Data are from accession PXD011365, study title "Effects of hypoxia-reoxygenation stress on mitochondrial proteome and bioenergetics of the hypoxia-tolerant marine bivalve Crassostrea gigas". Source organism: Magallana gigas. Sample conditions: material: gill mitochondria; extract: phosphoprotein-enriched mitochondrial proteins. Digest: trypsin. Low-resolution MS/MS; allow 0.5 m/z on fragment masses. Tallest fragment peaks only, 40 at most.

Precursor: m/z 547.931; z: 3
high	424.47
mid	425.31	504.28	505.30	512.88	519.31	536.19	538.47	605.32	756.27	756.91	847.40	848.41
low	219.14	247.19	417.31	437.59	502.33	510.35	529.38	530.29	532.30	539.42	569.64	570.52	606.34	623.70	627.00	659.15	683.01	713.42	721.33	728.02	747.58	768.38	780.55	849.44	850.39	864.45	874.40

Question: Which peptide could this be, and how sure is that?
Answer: MKELDEQYTSELR
How sure: 99%

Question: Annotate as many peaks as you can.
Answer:
  417.31 y3 +ELR
  504.28 y4 +S
  605.32 y5 +T
  768.38 y6 +Y
  756.27 y12++
  502.33 b4
  874.40 b7 +DEQ
  437.59 b7++
  519.31 b8++ +Y
  569.64 b9++ +T
  683.01 y11-H2O++
  510.35 b8-H2O++
  606.34 y5 13C